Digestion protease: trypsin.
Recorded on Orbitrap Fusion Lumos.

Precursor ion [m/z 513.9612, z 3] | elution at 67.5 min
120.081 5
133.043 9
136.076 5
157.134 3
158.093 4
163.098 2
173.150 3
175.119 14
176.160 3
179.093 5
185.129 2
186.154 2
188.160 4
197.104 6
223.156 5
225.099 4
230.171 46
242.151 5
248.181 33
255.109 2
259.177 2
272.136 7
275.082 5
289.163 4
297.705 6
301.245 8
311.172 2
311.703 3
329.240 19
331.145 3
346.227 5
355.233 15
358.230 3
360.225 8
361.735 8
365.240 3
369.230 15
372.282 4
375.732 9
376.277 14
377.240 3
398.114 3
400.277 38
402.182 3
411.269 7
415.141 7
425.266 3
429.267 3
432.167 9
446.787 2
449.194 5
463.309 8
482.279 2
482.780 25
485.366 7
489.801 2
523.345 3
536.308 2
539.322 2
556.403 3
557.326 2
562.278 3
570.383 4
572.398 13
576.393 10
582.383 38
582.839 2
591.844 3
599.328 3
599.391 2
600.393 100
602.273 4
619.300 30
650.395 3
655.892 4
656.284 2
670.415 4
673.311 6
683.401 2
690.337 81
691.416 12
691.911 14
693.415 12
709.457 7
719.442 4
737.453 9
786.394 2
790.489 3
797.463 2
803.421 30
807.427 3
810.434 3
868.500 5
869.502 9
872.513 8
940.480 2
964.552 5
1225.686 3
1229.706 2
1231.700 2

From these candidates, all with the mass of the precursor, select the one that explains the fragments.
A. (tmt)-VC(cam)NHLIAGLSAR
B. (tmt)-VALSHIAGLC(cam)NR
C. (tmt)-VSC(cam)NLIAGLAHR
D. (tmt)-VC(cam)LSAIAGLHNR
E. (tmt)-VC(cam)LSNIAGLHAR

B. Matched b and y ion counts: 2 for A, 15 for B, 8 for C, 3 for D and 5 for E.

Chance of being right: 99%
Peaks accounted for:
133.043	immonium C(cam)
157.134	AL-CO internal
158.093	y1-NH3
175.119	y1
185.129	AL internal
225.099	y3(2+)
230.171	intact tag
242.151	IAG internal
272.136	y2-NH3
275.082	C(cam)N internal
289.163	y2
301.245	a1
329.240	b1
331.145	GLC(cam) internal
355.233	IAGL internal
360.225	b5-H2O(2+)
369.230	b5(2+)
372.282	a2
400.277	b2
402.182	AGLC(cam) internal
432.167	y3-NH3
449.194	y3
485.366	a3
489.801	b8(2+)
562.278	y4
572.398	a4
582.383	b4-H2O
600.393	b4
602.273	y5-NH3
619.300	y5
673.311	y6-NH3
690.337	y6
709.457	a5
719.442	b5-H2O
737.453	b5
786.394	y7-NH3
803.421	y7
940.480	y8